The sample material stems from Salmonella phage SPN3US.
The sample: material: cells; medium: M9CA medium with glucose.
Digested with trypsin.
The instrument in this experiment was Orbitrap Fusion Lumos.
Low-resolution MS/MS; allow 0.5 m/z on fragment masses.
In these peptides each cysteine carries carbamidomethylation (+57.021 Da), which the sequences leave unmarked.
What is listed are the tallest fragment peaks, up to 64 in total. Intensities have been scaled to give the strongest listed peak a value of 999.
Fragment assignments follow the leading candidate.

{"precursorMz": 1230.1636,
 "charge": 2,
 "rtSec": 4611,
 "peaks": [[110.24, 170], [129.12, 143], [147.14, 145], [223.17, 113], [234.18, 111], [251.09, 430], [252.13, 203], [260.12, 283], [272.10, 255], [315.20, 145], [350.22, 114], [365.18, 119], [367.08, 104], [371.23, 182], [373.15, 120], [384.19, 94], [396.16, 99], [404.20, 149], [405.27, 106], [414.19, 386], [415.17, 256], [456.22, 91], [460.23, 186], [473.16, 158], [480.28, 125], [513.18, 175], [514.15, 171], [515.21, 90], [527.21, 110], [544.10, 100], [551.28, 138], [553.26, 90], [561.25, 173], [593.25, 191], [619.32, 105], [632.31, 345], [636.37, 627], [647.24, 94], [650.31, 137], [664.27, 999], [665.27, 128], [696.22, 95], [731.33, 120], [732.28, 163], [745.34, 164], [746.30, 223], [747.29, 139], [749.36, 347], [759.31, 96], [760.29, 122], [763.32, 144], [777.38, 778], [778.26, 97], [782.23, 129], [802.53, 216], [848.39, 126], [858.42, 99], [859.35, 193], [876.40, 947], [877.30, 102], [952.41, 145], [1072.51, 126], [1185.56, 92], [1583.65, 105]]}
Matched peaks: 147.14: y1 +K; 260.12: y2 +I; 460.23: y4 +AE; 561.25: y5 +T; 632.31: y6 +A; 731.33: y7 +V; 802.53: y8 +A; 1583.65: y15; 527.21: b5; 664.27: b6 +H; 777.38: b7 +I; 876.40: b8 +V; 1072.51: b10 +PV; 1185.56: b11 +I; 650.31: b12^2 +N; 129.12: y1-H2O; 371.23: y3-H2O; 396.16: b4-NH3; 647.24: b6-NH3; 759.31: b7-H2O; 760.29: b7-NH3; 858.42: b8-H2O; 859.35: b8-NH3; 636.37: a6; 749.36: a7; 848.39: a8; 665.27: b6 M+1; 778.26: b7 M+1; 877.30: b8 M+1
Match: ALLDNHIVPVINENDAVATAEIK
Estimated probability: 99%
PTMs: none; Molecular formula: C108H179N29O36; Share of listed intensity explained: 57%; Bonds covered: 14 of 22; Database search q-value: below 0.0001; Precursor neutral mass: 2458.313 Da